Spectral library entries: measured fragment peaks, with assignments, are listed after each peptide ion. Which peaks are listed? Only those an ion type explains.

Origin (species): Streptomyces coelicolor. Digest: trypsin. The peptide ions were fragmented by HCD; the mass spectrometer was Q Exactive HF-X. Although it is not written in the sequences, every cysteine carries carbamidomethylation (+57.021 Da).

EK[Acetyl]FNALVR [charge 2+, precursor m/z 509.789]
102.0552 50 a1+
120.0808 128 immonium F
126.0914 999 immonium K(ac)-NH3
143.1178 30 immonium K(ac)
158.0923 26 y1-NH3+
175.1188 199 y1+
274.1872 68 y2+
282.1442 312 b2-H2O+
300.1542 52 b2+
333.1551 31 int. FNA
387.2707 68 y3+
429.2126 33 b3-H2O+
458.3068 101 y4+
555.3254 34 y5-NH3+
572.3519 234 y5+
702.3971 50 y6-NH3+
719.4199 450 y6+
Confidence: confident, 99%

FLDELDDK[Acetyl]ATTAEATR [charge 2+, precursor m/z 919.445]
120.0809 910 immonium F
126.0914 276 immonium K(ac)-NH3
175.1188 319 y1+
217.0809 100 int. DE-CO
229.1177 128 int. LD
233.1646 936 a2+
245.0764 545 int. DE
261.1595 429 b2+
276.1660 145 y2+
340.1505 75 int. LDE-H2O
347.2029 349 y3+
358.1602 472 int. LDE
376.1859 574 b3+
401.1678 79 int. DDK[Acetyl]
471.2459 70 int. LDEL
473.1884 102 int. DELD
476.2463 244 y4+
477.2371 183 a4+
505.2283 342 b4+
547.2830 311 y5+
648.3303 411 y6+
733.3394 66 b6+
749.3783 811 y7+
820.4155 982 y8+
990.5193 520 y9+
1105.5477 524 y10+
1202.5596 87 y11-H2O+
1220.5735 999 y11+
1333.6589 360 y12+
1462.7104 123 y13+
1577.7247 231 y14+
Confidence: confident, 99%

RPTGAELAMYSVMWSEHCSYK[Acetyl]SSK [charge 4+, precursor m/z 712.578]
104.0530 474 immonium M
110.0714 134 immonium H
126.0912 268 immonium K(ac)-NH3
129.1021 154 y1-H2O+
136.0755 999 immonium Y
147.1126 108 y1+
159.0913 193 immonium W
234.1445 118 y2+
321.1764 195 y3+
338.1801 337 b3-NH3+
363.1996 157 b7++
398.7182 194 b8++
421.2043 111 int. SYK[Acetyl]
491.2851 84 y4+
612.3093 629 b6+
627.7722 90 y10++
720.8128 220 y11++
725.3932 411 b7+
768.4349 169 a8+
786.3334 277 y12++
796.4296 692 b8+
835.8675 131 y13++
879.3820 271 y14++
901.4048 144 y7+
927.4711 384 b9+
960.9163 167 y15++
1038.4645 126 y8+
1254.5408 144 y10+
Confidence: confident, 99%

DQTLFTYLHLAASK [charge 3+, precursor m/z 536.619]
110.0714 415 immonium H
120.0808 888 immonium F
129.1022 295 y1-H2O+
130.0863 169 y1-NH3+
136.0755 379 immonium Y
147.1126 244 y1+
187.1439 999 int. TL-CO
215.1387 437 int. TL
221.1282 190 int. FT-CO
226.0820 180 b2-H2O+
227.0656 430 b2-NH3+
234.1448 262 y2+
244.0923 797 b2+
249.1233 179 int. FT
251.1499 154 int. LH
305.1819 163 y3+
313.6842 159 y6++
327.1291 262 b3-H2O+
345.1396 196 b3+
376.2185 318 y4+
451.7570 197 y8++
489.3031 352 y5+
502.2811 315 y9++
575.8154 310 y10++
626.3623 613 y6+
739.4449 369 y7+
902.5072 314 y8+
1003.5558 353 y9+
1150.6259 184 y10+
Confidence: confident, 99%